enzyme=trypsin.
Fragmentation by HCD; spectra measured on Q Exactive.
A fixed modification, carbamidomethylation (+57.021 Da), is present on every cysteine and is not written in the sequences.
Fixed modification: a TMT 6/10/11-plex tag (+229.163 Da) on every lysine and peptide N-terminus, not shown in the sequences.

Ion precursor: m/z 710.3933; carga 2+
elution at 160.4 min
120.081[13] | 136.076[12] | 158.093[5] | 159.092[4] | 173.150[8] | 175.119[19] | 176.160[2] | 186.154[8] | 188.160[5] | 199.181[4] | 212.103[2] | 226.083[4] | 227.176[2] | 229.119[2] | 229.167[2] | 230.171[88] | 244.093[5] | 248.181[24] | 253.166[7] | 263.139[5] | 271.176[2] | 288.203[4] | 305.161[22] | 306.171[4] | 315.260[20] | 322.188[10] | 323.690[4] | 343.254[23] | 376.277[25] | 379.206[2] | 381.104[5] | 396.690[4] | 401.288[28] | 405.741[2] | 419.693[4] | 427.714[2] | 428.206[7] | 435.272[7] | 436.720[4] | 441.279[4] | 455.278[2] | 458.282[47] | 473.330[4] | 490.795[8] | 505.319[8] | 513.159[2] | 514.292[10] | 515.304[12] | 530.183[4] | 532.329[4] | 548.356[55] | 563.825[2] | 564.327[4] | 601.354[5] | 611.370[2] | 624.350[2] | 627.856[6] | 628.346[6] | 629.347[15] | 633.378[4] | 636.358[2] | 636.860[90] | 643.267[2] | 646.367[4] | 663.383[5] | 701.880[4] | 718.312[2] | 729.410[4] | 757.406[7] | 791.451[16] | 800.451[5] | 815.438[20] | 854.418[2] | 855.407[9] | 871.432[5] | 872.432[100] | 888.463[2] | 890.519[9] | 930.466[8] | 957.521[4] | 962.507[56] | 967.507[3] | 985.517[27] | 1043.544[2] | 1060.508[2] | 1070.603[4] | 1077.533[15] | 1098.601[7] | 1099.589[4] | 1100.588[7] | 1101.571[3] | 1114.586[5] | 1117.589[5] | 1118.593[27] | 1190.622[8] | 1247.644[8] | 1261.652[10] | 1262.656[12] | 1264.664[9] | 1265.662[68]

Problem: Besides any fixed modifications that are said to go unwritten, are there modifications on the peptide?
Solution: None to report.

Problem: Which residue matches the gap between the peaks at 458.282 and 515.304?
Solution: Gap 57.022: glycine (G), residue mass 57.021.

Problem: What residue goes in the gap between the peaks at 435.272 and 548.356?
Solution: The two peaks differ by 113.084; this matches leucine or isoleucine (L/I), residue mass 113.084.

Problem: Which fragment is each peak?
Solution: 322.188 = y2 +RF, 435.272 = y3 +I, 548.356 = y4 +L, 663.383 = y5 +D, 962.507 = y8 +GNQ, 1077.533 = y9 +D, 343.254 = b1 +L, 458.282 = b2 +D, 515.304 = b3 +G, 629.347 = b4 +N, 757.406 = b5 +Q, 872.432 = b6 +D, 985.517 = b7 +L, 1098.601 = b8 +I, 627.856 = b9^2+ +R, 305.161 = y2-17, 888.463 = y7-17, 1060.508 = y9-17, 854.418 = b6-18, 855.407 = b6-17, 967.507 = b7-18, 315.260 = a1, 601.354 = a4, 729.410 = a5, 957.521 = a7, 1070.603 = a8, 701.880 = prec-17^2+, 199.181 = LI-28 internal, 227.176 = LI internal, 229.119 = DL internal, 244.093 = QD internal, 120.081 = imm F, 230.171 = cleaved tag

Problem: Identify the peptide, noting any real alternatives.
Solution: LDGNQDLIRF - very high, 99%

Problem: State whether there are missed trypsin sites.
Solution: 1 (after R9).

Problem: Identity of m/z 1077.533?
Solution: What appears at m/z 1077.533 is y9, namely the last 9 residues (DGNQDLIRF), charge 1+.

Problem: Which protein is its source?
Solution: Isocitrate dehydrogenase [NADP], mitochondrial (IDH2, P48735), residues 385 to 394.

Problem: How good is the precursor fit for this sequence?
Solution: theoretical_mz=710.3933; error=0.0 ppm.